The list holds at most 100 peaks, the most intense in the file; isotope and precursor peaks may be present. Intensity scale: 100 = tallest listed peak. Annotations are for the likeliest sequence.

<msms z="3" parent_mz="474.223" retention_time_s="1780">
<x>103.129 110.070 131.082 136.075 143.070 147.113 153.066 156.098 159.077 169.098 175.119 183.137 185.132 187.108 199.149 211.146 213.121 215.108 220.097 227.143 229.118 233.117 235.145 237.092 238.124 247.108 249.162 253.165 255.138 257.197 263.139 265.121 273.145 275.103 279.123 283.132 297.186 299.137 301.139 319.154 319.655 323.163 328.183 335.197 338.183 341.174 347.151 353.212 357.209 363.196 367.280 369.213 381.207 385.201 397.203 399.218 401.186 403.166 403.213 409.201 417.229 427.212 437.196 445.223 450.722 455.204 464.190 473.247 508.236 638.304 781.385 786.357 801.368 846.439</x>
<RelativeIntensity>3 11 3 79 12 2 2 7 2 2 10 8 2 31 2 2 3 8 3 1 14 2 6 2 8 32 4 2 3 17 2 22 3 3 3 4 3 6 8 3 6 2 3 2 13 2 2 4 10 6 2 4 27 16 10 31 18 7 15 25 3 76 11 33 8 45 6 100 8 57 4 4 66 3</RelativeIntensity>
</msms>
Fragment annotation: 175.119 -> y1 +R | 338.183 -> y2 +Y | 238.124 -> y3 2+ +H | 638.304 -> y4 +Y | 319.655 -> y4 2+ | 801.368 -> y5 +Y | 401.186 -> y5 2+ | 450.722 -> y6 2+ +V | 508.236 -> y7 2+ +D | 275.103 -> b2-H2O | 265.121 -> a2 | 464.190 -> internal YYH | 110.070 -> Imm-H | 136.075 -> Imm-Y
Rank 1: EYLDVYYHYR
ID confidence: almost certain
Also possible: nothing close
Mods: none; Intensity explained: 32%; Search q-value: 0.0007; Neutral mass: 1419.647 Da

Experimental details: The peptides result from digestion with trypsin.